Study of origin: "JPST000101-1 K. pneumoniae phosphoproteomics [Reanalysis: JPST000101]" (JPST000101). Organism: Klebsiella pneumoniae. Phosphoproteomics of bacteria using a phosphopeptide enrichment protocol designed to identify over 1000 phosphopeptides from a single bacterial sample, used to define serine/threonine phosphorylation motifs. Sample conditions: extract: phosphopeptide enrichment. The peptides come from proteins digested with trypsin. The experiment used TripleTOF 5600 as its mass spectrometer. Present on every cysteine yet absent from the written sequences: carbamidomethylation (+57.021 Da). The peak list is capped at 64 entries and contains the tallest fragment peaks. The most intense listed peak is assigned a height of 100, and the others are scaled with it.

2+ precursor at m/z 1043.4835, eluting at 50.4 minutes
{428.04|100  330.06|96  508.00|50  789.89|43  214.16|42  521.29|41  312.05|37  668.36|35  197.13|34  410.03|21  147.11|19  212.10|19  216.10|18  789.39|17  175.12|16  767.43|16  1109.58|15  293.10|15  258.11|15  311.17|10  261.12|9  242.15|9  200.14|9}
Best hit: QISQM(+15.99)EDEAEAAVFSSTVK (0.90)
Mods: oxidation on M5
Elemental formula: C87H140N22O35S
Monoisotopic mass: 2084.9572 Da
Mass error: -2.3 ppm
Share of listed intensity explained: 27%
Cleavages seen: 6 of 18
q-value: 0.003
Organism: Klebsiella pneumoniae
Observed mass: 2084.952 Da
Assignments: a2 = 214.16; y5 = 521.29; y6 = 668.36; y1 = 147.11; y7 = 767.43; y11 = 1109.58; b3-H2O = 311.17; b2 = 242.15